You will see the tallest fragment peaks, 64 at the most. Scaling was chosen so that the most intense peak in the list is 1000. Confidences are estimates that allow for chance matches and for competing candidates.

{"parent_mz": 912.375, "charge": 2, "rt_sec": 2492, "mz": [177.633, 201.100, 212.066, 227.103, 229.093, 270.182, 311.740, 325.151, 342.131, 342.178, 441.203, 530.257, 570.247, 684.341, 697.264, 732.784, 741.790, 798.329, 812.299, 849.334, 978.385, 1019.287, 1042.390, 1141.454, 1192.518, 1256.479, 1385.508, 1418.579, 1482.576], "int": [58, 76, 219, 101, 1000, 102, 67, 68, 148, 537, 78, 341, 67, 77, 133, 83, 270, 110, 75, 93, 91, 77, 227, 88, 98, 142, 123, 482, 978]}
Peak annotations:
m/z 697.264: y5
m/z 812.299: y6 +D
m/z 1042.390: y8 +ET
m/z 1141.454: y9 +V
m/z 1256.479: y10 +D
m/z 1385.508: y11 +E
m/z 1482.576: y12 +P
m/z 741.790: y12^2
m/z 798.329: y13^2 +L
m/z 229.093: b2 +NN
m/z 342.178: b3 +L
m/z 978.385: y8-CH4SO
m/z 1418.579: y12-CH4SO
m/z 732.784: y12-H2O^2
m/z 212.066: b2-NH3
m/z 325.151: b3-NH3
m/z 201.100: a2
m/z 227.103: internal PE
m/z 342.131: internal PED
Candidates:
1. NNLPEDVETDEC(cam)M(ox)NK 0.99
Mods: carbamidomethylation on C12 and oxidation on M13
Chemical formula: C71H114N20O32S2
Theoretical neutral mass: 1822.7349 Da
Intensity explained: 82%
Organism: Danio rerio
Observed mass: 1822.735 Da
Termini: one end was not made by the enzyme
Order taken from the database: E8-T9, E11-K15

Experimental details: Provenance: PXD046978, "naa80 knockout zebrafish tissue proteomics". Organism of origin: Danio rerio. Recorded for this sample: material: gut; genotype: wild type. The proteins were cleaved with trypsin. Instrument and fragmentation method: Orbitrap Exploris 480, HCD.